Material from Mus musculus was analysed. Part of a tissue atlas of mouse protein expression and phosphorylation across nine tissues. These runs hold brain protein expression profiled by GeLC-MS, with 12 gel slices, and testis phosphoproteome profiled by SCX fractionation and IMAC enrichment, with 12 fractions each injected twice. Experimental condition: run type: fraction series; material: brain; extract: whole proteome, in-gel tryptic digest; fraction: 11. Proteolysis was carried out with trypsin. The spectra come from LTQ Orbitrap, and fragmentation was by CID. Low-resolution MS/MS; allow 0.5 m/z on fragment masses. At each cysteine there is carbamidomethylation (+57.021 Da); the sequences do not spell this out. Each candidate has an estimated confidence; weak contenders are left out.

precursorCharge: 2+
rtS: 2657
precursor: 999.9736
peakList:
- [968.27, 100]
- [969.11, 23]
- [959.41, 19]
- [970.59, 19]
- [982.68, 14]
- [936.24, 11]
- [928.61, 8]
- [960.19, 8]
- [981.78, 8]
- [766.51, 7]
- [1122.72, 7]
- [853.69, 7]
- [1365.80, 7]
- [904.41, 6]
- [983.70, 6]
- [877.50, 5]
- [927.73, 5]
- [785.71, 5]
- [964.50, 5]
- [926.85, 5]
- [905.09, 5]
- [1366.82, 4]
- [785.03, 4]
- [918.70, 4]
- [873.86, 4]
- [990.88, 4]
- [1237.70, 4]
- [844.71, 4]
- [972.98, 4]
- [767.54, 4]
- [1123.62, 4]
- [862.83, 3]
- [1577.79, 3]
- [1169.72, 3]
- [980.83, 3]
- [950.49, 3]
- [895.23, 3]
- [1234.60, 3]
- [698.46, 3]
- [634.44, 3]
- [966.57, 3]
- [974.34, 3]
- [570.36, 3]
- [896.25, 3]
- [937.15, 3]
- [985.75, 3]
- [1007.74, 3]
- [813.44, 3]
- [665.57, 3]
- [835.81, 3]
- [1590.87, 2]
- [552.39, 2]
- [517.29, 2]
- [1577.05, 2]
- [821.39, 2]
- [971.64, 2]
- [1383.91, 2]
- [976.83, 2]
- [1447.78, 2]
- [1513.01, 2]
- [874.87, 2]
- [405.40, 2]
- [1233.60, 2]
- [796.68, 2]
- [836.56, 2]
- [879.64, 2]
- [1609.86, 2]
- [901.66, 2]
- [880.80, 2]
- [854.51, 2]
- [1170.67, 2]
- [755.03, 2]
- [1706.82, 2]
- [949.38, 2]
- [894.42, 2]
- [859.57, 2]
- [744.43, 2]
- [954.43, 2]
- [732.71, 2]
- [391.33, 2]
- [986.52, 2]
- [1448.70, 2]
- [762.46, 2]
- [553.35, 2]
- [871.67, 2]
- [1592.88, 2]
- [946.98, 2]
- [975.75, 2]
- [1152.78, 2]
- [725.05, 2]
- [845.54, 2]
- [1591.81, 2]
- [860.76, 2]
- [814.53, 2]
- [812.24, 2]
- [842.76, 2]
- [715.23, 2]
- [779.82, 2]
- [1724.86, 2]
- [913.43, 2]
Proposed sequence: KM(ox)DQDKDDQITLEEFK [99%]
Molecular formula: C84H135N21O33S
Theoretical neutral mass: 1997.9252 Da
Error: +3.7 ppm
Bonds covered: 8 of 15
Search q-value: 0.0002
Protein: Hippocalcin-like protein 4 (Hpcal4, Q8BGZ1)
Peak assignments: y15^2+ = 936.24 | y6 = 766.51 | y9 = 1122.72 | y11 = 1365.80 | b7 = 877.50 | a8 = 964.50 | y11 isotope = 1366.82 | y10 = 1237.70 | y6 isotope = 767.54 | y9 isotope = 1123.62 | b5 = 634.44 | b8-18 = 974.34 | y8 = 1007.74 | y5 = 665.57 | y13-18 = 1590.87 | y4 = 552.39 | b12 = 1447.78 | y3-18 = 405.40 | b10 = 1233.60 | b12 isotope = 1448.70